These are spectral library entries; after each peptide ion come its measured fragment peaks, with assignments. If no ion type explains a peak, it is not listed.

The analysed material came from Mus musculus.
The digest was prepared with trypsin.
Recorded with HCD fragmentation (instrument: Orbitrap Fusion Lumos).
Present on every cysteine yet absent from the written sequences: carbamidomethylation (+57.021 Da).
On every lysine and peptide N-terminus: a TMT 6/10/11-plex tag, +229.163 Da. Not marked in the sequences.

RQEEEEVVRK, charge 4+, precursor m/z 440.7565
- '230.170','1.00' (whole tag)
- '322.190','0.07' (b3²⁺)
- '365.760','0.24' (y4²⁺)
- '376.276','0.45' (y1)
- '386.271','0.10' (b1)
- '386.711','0.15' (b4²⁺)
- '430.282','0.25' (y5²⁺)
- '451.233','0.36' (b5²⁺)
- '485.798','0.10' (y6-H2O²⁺)
- '494.803','0.25' (y6²⁺)
- '497.303','0.19' (b2-NH3)
- '515.351','0.28' (y2-NH3)
- '515.754','0.99' (b6²⁺)
- '550.319','0.12' (y7-H2O²⁺)
- '559.325','0.22' (y7²⁺)
- '565.288','0.24' (b7²⁺)
- '614.419','0.17' (y3-NH3)
- '626.346','0.19' (b3-NH3)
- '755.392','0.09' (b4-NH3)
- '1030.500','0.21' (b6)
Estimated confidence: near certain

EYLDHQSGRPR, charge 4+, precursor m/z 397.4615
- '136.076','0.41' (imm Y)
- '175.119','0.14' (y1)
- '225.098','0.08' (internal-DH-CO)
- '230.170','0.34' (whole tag)
- '253.093','0.23' (internal-DH)
- '255.145','0.11' (y2-NH3)
- '266.125','0.07' (internal-HQ)
- '272.172','0.33' (y2)
- '279.819','0.08' (y7³⁺)
- '286.667','0.09' (y5²⁺)
- '331.218','0.34' (a1)
- '342.183','0.09' (y6-NH3²⁺)
- '350.696','0.15' (y6²⁺)
- '359.213','1.00' (b1)
- '410.712','0.05' (y7-NH3²⁺)
- '419.226','0.24' (y7²⁺)
- '468.267','0.09' (y4-NH3)
- '476.739','0.07' (y8²⁺)
- '494.281','0.28' (a2)
- '522.276','0.62' (b2)
- '555.299','0.20' (y5-NH3)
- '572.326','0.11' (y5)
- '607.364','0.05' (a3)
- '635.360','0.08' (b3)
- '683.358','0.19' (y6-NH3)
- '700.384','0.08' (y6)
- '750.386','0.25' (b4)
Estimated confidence: near certain